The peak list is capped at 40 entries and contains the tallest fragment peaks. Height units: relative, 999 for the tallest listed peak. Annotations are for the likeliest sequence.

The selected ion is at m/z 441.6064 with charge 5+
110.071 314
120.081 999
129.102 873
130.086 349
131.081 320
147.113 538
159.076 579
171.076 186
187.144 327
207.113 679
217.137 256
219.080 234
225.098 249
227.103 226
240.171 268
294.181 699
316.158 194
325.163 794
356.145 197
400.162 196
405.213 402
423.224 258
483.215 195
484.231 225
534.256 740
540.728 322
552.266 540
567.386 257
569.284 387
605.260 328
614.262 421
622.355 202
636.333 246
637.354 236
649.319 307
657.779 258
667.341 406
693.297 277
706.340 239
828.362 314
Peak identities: 110.07 -> immonium H; 120.08 -> immonium F; 129.10 -> y1-H2O; 130.09 -> y1-NH3; 131.08 -> a2; 147.11 -> y1; 159.08 -> b2; 227.10 -> internal PE; 294.18 -> y2; 316.16 -> y5-H2O++; 325.16 -> y5++; 356.15 -> internal PEE; 400.16 -> internal FN(deam)H; 405.21 -> y3-H2O; 423.22 -> y3; 534.26 -> y4-H2O; 552.27 -> y4; 649.32 -> y5; 657.78 -> b12++; 693.30 -> b13++; 706.34 -> y6
Top hit: ASFN(deam)HFDKDHGGALGPEEFK (fair)
Observed mass: 2202.996 Da

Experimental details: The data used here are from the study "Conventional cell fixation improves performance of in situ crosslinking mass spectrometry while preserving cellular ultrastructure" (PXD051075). Species listed for the study: Escherichia coli and Homo sapiens. Sample details: strain: A549; material: cells; treatment: no fixation; dose: 1 mM labeling reagent; time: 30 min labeling; medium: Ham's F-12K with 10% FBS. Cleavage enzyme: trypsin. Recorded with HCD fragmentation (instrument: Orbitrap Eclipse).